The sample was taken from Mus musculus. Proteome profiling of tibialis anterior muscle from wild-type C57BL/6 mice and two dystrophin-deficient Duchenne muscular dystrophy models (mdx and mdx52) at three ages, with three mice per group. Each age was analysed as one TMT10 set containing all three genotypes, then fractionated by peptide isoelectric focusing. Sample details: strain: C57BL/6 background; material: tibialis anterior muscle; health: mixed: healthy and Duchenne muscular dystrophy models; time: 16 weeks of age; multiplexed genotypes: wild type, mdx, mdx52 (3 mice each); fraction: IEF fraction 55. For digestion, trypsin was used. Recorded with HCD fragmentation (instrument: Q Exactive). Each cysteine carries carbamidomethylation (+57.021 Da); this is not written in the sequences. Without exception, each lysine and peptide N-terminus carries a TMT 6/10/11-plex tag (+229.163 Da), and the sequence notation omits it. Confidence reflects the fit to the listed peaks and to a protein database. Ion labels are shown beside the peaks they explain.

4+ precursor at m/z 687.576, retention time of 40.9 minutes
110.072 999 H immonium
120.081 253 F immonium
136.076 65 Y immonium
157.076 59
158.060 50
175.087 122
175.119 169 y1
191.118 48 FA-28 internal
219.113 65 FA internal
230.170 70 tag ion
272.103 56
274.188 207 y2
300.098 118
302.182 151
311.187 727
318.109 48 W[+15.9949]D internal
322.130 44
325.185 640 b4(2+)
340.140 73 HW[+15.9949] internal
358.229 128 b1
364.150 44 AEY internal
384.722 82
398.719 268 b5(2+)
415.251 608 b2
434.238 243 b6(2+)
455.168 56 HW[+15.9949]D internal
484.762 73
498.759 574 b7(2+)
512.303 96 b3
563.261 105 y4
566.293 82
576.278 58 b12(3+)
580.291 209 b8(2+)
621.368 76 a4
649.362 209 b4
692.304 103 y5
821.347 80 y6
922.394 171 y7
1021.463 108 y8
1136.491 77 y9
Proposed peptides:
- QGPHFAEYLHW[+15.9949]DVTEECEVR | 60%
- QGPHFAEYLH[+15.9949]WDVTEECEVR | 10%
- none of these | 30%
Localization is not certain.